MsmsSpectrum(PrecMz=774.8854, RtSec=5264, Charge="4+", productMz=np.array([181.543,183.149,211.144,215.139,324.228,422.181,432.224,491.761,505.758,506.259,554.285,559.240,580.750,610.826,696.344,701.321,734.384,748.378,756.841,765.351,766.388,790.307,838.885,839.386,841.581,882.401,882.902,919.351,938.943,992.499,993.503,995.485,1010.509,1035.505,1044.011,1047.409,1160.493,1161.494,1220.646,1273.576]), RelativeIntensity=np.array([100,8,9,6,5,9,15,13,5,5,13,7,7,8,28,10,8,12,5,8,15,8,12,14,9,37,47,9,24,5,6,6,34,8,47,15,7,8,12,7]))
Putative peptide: ELVHTWPFPLLSFQQLLQEC[Carbamidomethyl]AHC[Carbamidomethyl]SR (0.99)
Modifications: carbamidomethylation on C20 and carbamidomethylation on C23; Formula: C140H210N38O38S2; Calculated mass: 3095.5110 Da; Share of listed intensity explained: 79%; Backbone bonds with an ion: 16 of 24; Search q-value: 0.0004; Species: Homo sapiens
What each peak is: 183.149 is internal PL-CO | 211.144 is internal PL | 215.139 is a2 | 324.228 is internal PLL | 422.181 is y3 | 432.224 is b7++ | 505.758 is b8++ | 506.259 is b8++ isotope | 554.285 is b9++ | 559.240 is y4 | 580.750 is y9++ | 610.826 is b10++ | 696.344 is y17+++ | 701.321 is y11++ | 748.378 is b6-H2O | 756.841 is y12-NH3++ | 765.351 is y12++ | 766.388 is b6 | 790.307 is y6 | 838.885 is y13++ | 839.386 is y13++ isotope | 882.401 is y14++ | 882.902 is y14++ isotope | 919.351 is y7 | 938.943 is y15++ | 992.499 is b8-H2O | 993.503 is b8-H2O isotope | 995.485 is y16++ | 1010.509 is b8 | 1035.505 is y17-NH3++ | 1044.011 is y17++ | 1047.409 is y8 | 1160.493 is y9 | 1161.494 is y9 isotope | 1220.646 is b10 | 1273.576 is y10

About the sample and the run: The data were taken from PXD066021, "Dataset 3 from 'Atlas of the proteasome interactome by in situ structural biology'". Taxon: Homo sapiens. Proteasomes in HCT116 cells with a biotin-tagged RPN11 subunit were crosslinked in situ with SDA and UV light. Crosslinked proteasomes were pulled down and analysed by crosslinking mass spectrometry to map interactions. Crosslinked peptides were enriched by size-exclusion and strong cation exchange fractionation. The sample: strain: HCT116; material: cells; genotype: RPN11 biotin-TEV tagged knock-in; treatment: in situ SDA UV crosslinking. Digested with trypsin. Tandem mass spectra were obtained on Orbitrap Eclipse.